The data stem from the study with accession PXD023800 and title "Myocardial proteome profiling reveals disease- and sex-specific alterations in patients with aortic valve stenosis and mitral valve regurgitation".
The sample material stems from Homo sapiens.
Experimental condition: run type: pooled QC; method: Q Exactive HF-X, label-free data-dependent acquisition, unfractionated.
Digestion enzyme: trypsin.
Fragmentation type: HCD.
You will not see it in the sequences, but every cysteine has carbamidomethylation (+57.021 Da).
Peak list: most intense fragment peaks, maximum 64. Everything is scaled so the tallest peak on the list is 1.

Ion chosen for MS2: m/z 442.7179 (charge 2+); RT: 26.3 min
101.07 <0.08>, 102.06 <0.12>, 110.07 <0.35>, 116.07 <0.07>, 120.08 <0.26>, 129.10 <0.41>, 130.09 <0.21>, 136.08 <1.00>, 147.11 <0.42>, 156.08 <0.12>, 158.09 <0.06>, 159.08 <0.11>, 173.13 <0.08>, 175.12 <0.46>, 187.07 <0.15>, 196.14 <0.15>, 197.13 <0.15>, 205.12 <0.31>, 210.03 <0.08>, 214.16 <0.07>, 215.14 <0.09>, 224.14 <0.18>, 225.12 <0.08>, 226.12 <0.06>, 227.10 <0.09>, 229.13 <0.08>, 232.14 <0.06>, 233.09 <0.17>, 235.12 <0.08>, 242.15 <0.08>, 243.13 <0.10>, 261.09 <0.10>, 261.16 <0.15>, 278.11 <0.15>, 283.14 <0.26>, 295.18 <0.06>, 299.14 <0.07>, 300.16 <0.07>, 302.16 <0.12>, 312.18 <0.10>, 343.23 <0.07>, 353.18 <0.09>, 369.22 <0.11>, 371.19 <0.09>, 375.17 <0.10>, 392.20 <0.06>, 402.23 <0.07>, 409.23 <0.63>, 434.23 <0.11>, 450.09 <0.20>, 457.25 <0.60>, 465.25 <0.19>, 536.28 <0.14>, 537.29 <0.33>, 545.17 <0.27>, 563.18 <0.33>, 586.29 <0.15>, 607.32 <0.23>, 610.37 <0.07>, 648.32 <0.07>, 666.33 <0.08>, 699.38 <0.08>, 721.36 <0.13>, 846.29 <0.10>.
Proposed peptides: {"YNAAGFNK": "near certain"}
Molecular formula: C40H57N11O12
Explained intensity: 30%
Cleavages seen: 6 of 7
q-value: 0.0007
Measured neutral mass: 883.421 Da
Order not fixed by the main ion series: G5-F6
Ion assignments:
y1 147.11
y2 261.16
y4 465.25
y5 536.28
y6 607.32
y7 721.36
b2 278.11
y1-H2O 129.10
y1-NH3 130.09
b2-NH3 261.09
F immonium 120.08
Y immonium 136.08